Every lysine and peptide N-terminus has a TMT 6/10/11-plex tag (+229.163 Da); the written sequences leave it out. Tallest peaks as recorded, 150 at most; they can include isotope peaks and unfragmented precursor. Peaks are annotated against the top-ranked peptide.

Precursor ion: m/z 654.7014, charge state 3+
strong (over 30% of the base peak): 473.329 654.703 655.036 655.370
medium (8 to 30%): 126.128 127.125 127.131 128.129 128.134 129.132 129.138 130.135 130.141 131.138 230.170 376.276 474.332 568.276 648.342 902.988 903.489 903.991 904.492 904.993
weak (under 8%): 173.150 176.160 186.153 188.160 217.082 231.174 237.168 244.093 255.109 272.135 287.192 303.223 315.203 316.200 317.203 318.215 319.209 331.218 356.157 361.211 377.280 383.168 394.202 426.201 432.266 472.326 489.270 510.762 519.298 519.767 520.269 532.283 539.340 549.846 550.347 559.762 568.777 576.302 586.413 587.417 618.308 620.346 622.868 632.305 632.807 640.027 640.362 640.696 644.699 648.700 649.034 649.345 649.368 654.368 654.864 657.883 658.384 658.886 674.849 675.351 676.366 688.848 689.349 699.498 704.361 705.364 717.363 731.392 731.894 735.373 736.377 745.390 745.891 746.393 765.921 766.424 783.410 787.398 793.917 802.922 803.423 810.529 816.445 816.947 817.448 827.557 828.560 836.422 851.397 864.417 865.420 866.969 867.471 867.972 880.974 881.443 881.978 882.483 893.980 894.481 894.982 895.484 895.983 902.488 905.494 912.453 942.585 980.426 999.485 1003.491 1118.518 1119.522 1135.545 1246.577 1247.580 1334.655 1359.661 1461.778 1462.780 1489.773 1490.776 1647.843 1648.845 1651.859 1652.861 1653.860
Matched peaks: 376.276 = y1+ +K, 473.329 = y2+ +P, 237.168 = y2++, 586.413 = y3+ +L, 699.498 = y4+ +L, 827.557 = y5+ +Q, 942.585 = y6+ +D, 549.846 = y7++ +R, 657.883 = y9++ +SE, 765.921 = y11++ +SE, 816.445 = y12++ +T, 331.218 = b1+ +T, 432.266 = b2+ +T, 519.298 = b3+ +S, 648.342 = b4+ +E, 735.373 = b5+ +S, 864.417 = b6+ +E, 510.762 = b7++ +R, 1135.545 = b8+ +D, 568.276 = b8++, 632.305 = b9++ +Q, 688.848 = b10++ +L, 1489.773 = b11+ +L, 745.390 = b11++, 793.917 = b12++ +P, 810.529 = y5-NH3+, 717.363 = b5-H2O+, 1003.491 = b7-NH3+, 1118.518 = b8-NH3+, 559.762 = b8-NH3++, 1246.577 = b9-NH3+, 1359.661 = b10-NH3+, 303.223 = a1+, 620.346 = a4+, 836.422 = a6+, 1461.778 = a11+, 648.700 = parent-H2O+++, 654.703 = parent+++, 217.082 = internal SE, 244.093 = internal DQ, 272.135 = internal RD, 230.170 = intact tag, 126.128 = reporter, 127.125 = reporter, 127.131 = reporter, 128.129 = reporter, 128.134 = reporter, 129.132 = reporter, 129.138 = reporter, 130.135 = reporter, 130.141 = reporter, 131.138 = reporter, 231.174 = intact tag isotope, 377.280 = y1+ isotope, 474.332 = y2+ isotope, 550.347 = y7++ isotope, 568.777 = b8++ isotope, 587.417 = y3+ isotope, 632.807 = b9++ isotope, 649.034 = parent-H2O+++ isotope, 649.345 = b4+ isotope, 649.368 = parent-H2O+++ 2nd isotope, 655.036 = parent+++ isotope, 655.370 = parent+++ 2nd isotope, 658.384 = y9++ isotope, 658.886 = y9++ 2nd isotope, 689.349 = b10++ isotope, 736.377 = b5+ isotope, 745.891 = b11++ isotope, 746.393 = b11++ 2nd isotope, 766.424 = y11++ isotope, 816.947 = y12++ isotope, 817.448 = y12++ 2nd isotope, 828.560 = y5+ isotope, 865.420 = b6+ isotope, 1119.522 = b8-NH3+ isotope, 1247.580 = b9-NH3+ isotope, 1462.780 = a11+ isotope, 1490.776 = b11+ isotope
Rank 1: TTSESERDQLLPK (confidence 0.99)
Mass error: -0.6 ppm | Cleavages seen: 12 of 12 | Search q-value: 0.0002 | Source protein: Microtubule-associated protein futsch (futsch, Q9W596) | Protein positions: 5057-5069 | Organism: Drosophila melanogaster | Residues the ladder does not order: none

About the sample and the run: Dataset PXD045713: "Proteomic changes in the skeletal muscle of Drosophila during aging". The sample under study is from Drosophila melanogaster. The sample: run type: fraction series; strain: w1118; material: thorax (skeletal muscle), male; mixed conditions: age 1 week and 8 weeks; fraction: 10. Proteolysis was carried out with trypsin. The instrument in this experiment was Orbitrap Fusion; ions were fragmented by HCD.